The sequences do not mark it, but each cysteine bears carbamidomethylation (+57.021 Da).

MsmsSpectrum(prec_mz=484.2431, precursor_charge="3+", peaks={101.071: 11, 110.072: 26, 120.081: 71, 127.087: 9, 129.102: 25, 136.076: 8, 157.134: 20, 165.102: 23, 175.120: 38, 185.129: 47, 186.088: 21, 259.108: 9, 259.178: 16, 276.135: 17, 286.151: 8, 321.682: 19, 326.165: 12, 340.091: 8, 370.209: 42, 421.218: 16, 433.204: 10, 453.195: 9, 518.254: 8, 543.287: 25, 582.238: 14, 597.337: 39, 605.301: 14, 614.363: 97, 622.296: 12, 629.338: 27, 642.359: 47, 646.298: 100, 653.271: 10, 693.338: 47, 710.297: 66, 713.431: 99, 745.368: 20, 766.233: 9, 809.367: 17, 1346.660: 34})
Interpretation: RKEEVVGAEMM[+15.9949]R
Posterior probability: 50%
Alternatives: RKEEVVGAEM[+15.9949]MR - 45%
Too few site-determining ions to place the modification firmly.
Protein match: Protein translocase subunit SecA (secA, A0A6S5JML9)
Protein's organism: Enterobacter cloacae
Peak identities for the leading candidate: y1 at 175.120 | y3 at 453.195 | y4 at 582.238 | y5 at 653.271 | y6 at 710.297 | y7 at 809.367 | b4 at 543.287 | b5 at 642.359 | b5++ at 321.682 | y6-CH4SO at 646.298 | y7-CH4SO at 745.368 | a5 at 614.363

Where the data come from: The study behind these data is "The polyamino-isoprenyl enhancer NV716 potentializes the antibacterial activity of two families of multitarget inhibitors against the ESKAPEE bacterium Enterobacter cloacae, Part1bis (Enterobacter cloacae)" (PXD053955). Sample: Enterobacter cloacae. The digestion used trypsin. Run on Q Exactive Plus. The software merged each recognised isotope cluster into one peak at charge 1.